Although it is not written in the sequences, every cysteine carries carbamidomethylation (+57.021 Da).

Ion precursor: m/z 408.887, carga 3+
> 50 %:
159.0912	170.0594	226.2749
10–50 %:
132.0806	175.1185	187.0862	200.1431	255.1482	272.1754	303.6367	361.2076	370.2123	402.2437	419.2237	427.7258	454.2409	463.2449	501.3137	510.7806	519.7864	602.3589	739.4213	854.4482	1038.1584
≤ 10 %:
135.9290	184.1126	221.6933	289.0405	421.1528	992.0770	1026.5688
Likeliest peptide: WLADHTVGVAR
Certainty: very strong, 99%
Close rivals: n/a
Chemical formula: C55H85N17O15
Calculated mass: 1223.6411 Da
Cleavages seen: 8 of 10
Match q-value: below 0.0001
From protein: Uncharacterized protein (CHLRE_02g093350v5, A0A2K3E1E9)
Protein's organism: Chlamydomonas reinhardtii
Fragment ions:
m/z 159.0912: W immonium
m/z 175.1185: y1
m/z 272.1754: a2
m/z 361.2076: y7-H2O++
m/z 370.2123: y7++
m/z 402.2437: y4
m/z 427.7258: y8++
m/z 454.2409: y9-H2O++
m/z 463.2449: y9++
m/z 501.3137: y5
m/z 510.7806: y10-H2O++
m/z 519.7864: y10++
m/z 602.3589: y6
m/z 739.4213: y7
m/z 854.4482: y8

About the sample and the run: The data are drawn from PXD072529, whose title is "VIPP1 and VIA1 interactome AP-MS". The study's record names Synechocystis sp. PCC 6803 and Chlamydomonas reinhardtii. Conditions of this sample: extract: co-immunoprecipitation eluate, in-gel trypsin digest. The peptides come from proteins digested with trypsin. Fragmentation was carried out by HCD.